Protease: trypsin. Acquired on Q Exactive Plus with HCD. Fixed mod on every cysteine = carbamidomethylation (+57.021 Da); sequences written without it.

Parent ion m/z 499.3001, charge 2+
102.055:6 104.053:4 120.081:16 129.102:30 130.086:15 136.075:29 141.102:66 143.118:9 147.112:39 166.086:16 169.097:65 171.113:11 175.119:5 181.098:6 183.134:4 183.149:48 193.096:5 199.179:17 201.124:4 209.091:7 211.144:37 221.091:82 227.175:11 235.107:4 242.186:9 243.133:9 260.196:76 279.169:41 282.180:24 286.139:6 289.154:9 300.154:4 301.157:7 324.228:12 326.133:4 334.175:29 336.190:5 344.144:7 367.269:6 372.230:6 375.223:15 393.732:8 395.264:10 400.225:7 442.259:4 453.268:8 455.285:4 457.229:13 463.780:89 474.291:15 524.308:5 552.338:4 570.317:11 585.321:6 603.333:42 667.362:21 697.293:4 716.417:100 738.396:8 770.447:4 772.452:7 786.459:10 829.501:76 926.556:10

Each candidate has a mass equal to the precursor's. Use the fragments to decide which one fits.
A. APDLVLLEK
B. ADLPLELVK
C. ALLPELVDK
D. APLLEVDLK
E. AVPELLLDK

Option D: APLLEVDLK. b and y ions with a match: 5 for A, 4 for B, 7 for C, 14 for D and 5 for E.

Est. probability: 0.99
Assignments: 102.055 imm(E), 129.102 y1-18, 130.086 y1-17, 141.102 a2, 147.112 y1, 169.097 b2, 183.149 internal PL-28, 199.179 internal LL-28, 211.144 internal PL, 227.175 internal LL, 242.186 y2-18, 243.133 internal LE, 260.196 y2, 282.180 b3, 324.228 internal PLL, 326.133 internal EVD-18, 344.144 internal EVD, 367.269 a4, 375.223 y3, 395.264 b4, 453.268 internal PLLE, 455.285 internal LLEV, 457.229 internal LEVD, 463.780 y8^2, 474.291 y4, 524.308 b5, 552.338 internal PLLEV, 585.321 y5-18, 603.333 y5, 667.362 internal PLLEVD, 716.417 y6, 738.396 b7, 829.501 y7, 926.556 y8